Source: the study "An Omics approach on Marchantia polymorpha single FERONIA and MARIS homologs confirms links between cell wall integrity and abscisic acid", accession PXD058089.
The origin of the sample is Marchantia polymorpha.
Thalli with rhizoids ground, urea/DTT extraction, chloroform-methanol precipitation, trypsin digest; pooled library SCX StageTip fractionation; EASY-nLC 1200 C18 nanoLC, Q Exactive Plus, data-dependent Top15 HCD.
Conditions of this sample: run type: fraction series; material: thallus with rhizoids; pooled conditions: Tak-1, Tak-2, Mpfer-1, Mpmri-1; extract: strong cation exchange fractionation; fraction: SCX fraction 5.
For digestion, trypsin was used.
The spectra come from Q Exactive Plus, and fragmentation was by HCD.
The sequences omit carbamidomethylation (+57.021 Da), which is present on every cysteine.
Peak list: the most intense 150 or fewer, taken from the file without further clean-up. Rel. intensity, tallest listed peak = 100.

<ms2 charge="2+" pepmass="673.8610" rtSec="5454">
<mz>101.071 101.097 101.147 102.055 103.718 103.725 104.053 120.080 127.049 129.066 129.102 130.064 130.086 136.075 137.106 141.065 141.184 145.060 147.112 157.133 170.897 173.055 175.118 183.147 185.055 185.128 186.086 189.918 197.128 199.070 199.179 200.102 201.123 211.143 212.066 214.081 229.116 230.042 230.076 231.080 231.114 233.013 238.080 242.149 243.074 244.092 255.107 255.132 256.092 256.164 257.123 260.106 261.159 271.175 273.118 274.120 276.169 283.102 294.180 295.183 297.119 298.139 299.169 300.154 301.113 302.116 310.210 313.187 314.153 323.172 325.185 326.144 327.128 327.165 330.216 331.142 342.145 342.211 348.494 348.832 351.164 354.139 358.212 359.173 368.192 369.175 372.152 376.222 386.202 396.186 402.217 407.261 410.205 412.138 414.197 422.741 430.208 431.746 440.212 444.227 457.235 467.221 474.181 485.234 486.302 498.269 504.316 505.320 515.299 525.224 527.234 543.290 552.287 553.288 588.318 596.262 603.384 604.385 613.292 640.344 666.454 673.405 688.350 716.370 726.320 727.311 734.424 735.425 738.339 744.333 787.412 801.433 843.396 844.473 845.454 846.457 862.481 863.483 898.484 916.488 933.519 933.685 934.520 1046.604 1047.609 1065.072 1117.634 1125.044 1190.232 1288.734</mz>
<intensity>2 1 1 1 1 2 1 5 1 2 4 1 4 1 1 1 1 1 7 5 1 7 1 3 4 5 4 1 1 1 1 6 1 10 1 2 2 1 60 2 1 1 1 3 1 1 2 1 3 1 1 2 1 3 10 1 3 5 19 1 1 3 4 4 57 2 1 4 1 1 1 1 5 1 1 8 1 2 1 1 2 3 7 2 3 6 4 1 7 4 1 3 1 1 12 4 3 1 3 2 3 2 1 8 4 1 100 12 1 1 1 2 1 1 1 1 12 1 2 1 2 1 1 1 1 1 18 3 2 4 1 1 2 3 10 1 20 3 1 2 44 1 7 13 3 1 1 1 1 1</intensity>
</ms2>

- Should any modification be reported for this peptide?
  The answer is no.

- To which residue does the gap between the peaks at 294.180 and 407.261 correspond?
  The gap equals 113.081 and corresponds to leucine or isoleucine (L/I), which has a residue mass of 113.084.

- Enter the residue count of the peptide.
  It has 13 residues.

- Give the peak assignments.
  101.071: imm(Q)
104.053: imm(M)
120.080: imm(F)
129.066: int. GA
129.102: y1-H2O
130.086: y1-NH3
145.060: a2
147.112: y1
157.133: int. AL-CO
173.055: b2
183.147: int. PL-CO
185.128: int. AL
186.086: int. GGA
197.128: int. VP
200.102: int. AQ
211.143: int. PL
212.066: b3-H2O
230.076: b3
231.080: b3 iso1
231.114: int. MV
242.149: int. GAL
256.164: int. ALA
260.106: int. QM
261.159: int. LF
273.118: a4
274.120: a4 iso1
276.169: y2-H2O
283.102: b4-H2O
294.180: y2
295.183: y2 iso1
299.169: int. GGAL
301.113: b4
302.116: b4 iso1
310.210: int. VPL
313.187: int. LAQ
331.142: int. AQM
358.212: int. PLF
359.173: int. QMV
386.202: a5
396.186: b5-H2O
407.261: y3
414.197: b5
430.208: int. AQMV
431.746: y7²⁺
444.227: int. LAQM
467.221: b6-H2O
485.234: b6
486.302: y4-H2O
504.316: y4
505.320: y4 iso1
596.262: b7-NH3
603.384: y5
604.385: y5 iso1
613.292: b7
726.320: b8-H2O
727.311: b8-NH3
734.424: y6
735.425: y6 iso1
744.333: b8
843.396: b9
845.454: y7-NH3
846.457: y7-NH3 iso1
862.481: y7
863.483: y7 iso1
916.488: y8-NH3
933.519: y8
934.520: y8 iso1
1046.604: y9
1047.609: y9 iso1
1117.634: y10

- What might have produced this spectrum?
  DGGALAQMVPLFK
P(correct): 99%